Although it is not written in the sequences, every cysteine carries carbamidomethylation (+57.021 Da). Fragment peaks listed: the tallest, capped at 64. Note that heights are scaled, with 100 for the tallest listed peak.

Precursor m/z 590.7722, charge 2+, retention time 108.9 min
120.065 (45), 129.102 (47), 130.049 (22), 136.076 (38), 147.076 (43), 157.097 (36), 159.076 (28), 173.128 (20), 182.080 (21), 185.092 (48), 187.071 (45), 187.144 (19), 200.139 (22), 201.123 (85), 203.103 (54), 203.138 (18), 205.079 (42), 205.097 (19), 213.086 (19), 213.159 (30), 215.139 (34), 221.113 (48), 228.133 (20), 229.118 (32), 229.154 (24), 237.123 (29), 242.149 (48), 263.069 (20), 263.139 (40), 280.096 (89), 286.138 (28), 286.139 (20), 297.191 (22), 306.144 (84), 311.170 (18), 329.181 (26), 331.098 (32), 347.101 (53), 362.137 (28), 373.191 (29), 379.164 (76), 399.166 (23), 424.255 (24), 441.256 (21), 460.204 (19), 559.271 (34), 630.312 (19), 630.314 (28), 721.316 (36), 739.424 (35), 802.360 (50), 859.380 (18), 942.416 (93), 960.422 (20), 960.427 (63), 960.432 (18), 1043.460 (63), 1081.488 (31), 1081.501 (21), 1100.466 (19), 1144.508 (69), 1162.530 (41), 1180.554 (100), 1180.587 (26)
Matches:
- KTDDVAGDGTTT, 0.99
Molecular formula: C46H77N13O23
Calculated mass: 1179.5255 Da
Error: +3.7 ppm
Intensity explained: 23%
Bonds covered: 7 of 11
Cleavage: one end was not made by the enzyme
Residues whose order the peaks leave open: K1-D4, G7-D8
Assignments: 120.065 [y1] | 221.113 [y2] | 460.204 [b4] | 559.271 [b5] | 630.312 [b6] | 802.360 [b8] | 859.380 [b9] | 960.427 [b10] | 203.103 [y2-H2O] | 942.416 [b10-H2O] | 1043.460 [b11-H2O] | 228.133 [int(VAG)] | 286.139 [int(DVA)]

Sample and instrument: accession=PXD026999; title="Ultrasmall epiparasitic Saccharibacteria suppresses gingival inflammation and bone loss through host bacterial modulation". organism=Schaalia odontolytica. Sample details: material: cell wall; medium: brain heart infusion (BHI) broth; time: 24 h growth; extract: mutanolysin-released cell wall proteins. Proteolytic enzyme: trypsin. The peptides were measured on Orbitrap Fusion.